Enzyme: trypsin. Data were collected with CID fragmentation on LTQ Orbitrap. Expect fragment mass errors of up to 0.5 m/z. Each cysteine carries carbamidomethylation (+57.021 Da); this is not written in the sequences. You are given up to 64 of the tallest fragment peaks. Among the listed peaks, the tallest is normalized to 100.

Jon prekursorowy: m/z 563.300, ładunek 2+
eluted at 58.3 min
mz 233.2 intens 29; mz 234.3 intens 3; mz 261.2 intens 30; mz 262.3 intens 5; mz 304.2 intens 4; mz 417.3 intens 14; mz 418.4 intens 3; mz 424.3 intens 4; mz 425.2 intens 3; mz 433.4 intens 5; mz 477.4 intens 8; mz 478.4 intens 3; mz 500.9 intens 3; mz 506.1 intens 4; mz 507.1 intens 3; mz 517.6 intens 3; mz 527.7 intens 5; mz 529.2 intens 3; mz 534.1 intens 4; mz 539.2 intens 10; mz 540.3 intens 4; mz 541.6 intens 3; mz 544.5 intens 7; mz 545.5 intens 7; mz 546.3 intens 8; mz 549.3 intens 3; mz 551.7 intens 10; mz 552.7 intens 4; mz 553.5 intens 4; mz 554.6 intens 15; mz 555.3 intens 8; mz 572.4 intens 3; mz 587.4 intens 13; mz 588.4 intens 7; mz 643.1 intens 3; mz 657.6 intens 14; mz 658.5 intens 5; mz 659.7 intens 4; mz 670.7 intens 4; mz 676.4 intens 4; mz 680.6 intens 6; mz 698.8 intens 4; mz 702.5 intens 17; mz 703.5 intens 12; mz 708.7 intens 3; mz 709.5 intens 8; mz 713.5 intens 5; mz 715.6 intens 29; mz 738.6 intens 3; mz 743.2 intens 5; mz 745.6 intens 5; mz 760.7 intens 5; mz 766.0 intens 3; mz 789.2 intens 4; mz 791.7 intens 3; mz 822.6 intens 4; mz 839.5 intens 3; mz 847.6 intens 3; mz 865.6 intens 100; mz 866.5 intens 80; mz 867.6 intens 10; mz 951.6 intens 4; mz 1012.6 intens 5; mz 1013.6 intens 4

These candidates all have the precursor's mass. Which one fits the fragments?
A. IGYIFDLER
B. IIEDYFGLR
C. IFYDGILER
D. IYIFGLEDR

C, IFYDGILER.

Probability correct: 0.99
Identified fragments: 233.2 [a2]; 261.2 [b2]; 304.2 [y2]; 417.3 [y3]; 418.4 [y3 13C]; 424.3 [b3]; 539.2 [b4]; 540.3 [b4 13C]; 554.6 [precursor-H2O++]; 587.4 [y5]; 702.5 [y6]; 709.5 [b6]; 822.6 [b7]; 847.6 [y7-H2O]; 865.6 [y7]; 951.6 [b8]; 1012.6 [y8]; 1013.6 [y8 13C]